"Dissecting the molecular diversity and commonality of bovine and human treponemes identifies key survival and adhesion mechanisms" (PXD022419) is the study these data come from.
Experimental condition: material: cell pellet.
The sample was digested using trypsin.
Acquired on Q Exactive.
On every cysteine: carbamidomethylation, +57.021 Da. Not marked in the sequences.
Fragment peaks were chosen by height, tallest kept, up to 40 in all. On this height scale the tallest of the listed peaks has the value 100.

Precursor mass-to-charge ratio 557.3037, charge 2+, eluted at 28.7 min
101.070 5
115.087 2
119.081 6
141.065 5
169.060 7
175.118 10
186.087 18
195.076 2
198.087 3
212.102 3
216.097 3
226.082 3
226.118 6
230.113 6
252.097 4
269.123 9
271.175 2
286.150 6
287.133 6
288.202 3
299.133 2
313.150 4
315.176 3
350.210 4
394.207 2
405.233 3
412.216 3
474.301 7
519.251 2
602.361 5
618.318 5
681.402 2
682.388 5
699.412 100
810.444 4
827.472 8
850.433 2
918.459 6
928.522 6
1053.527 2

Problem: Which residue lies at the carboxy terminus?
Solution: R = arginine.

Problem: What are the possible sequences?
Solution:
#1 ANTQPQSVIR 99%

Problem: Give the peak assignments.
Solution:
| m/z | ion |
|---|---|
| 699.412 | y6 |
| 186.087 | b2 |
| 175.118 | y1 |
| 269.123 | b3-H2O |
| 827.472 | y7 |
| 169.060 | b2-NH3 |
| 474.301 | y4 |
| 928.522 | y8 |
| 287.133 | b3 |
| 226.118 | internal QP |
| 230.113 | internal TQ |
| 602.361 | y5 |
| 101.070 | immonium Q |
| 682.388 | y6-NH3 |
| 810.444 | y7-NH3 |
| 350.210 | y6^2 |
| 313.150 | internal PQS |
| 212.102 | internal TQ-H2O |
| 288.202 | y2 |
| 405.233 | y7-H2O^2 |
| 216.097 | internal NT |
| 198.087 | internal NT-H2O |
| 412.216 | internal PQSV |
| 681.402 | y6-H2O |
| 271.175 | y2-NH3 |